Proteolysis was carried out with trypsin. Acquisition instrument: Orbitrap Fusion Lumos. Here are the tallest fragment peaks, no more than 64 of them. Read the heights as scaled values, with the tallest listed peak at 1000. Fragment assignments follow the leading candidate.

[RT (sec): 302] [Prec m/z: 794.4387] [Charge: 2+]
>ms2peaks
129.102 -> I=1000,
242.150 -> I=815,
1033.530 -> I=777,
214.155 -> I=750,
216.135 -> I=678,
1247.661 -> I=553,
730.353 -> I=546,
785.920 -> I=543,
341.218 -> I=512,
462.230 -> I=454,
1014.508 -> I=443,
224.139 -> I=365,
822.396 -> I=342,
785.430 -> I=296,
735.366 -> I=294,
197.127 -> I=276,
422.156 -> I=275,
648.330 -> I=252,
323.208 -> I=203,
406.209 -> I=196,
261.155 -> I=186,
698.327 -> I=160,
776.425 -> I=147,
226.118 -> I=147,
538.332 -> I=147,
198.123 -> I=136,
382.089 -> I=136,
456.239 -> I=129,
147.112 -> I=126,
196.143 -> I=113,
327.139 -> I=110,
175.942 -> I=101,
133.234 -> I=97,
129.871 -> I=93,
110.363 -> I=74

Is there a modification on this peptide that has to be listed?
No, none.

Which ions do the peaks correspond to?
y1 +K = 147.112 | y2 +N = 261.155 | y4 +SN = 462.230 | y6 +SV = 648.330 | y7 +S = 735.366 | y8 +S = 822.396 | y12 = 1247.661 | b2 +QL = 242.150 | b3 +V = 341.218 | y1-18 = 129.102 | b2-18 = 224.139 | b3-18 = 323.208 | b5-18 = 538.332 | a2 = 214.155 | precursor-18^2 = 785.430 | precursor-17^2 = 785.920 | internal SK-18 = 198.123 | internal SK = 216.135

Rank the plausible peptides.
QLVSKPLSSSVSNNK
Match probability: 99%

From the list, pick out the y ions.
y1, y2, y4, y6, y7, y8 and y12.

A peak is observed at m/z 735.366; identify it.
The peak at m/z 735.366 is assigned to y7, which represents the last 7 residues (SSVSNNK), charge 1+.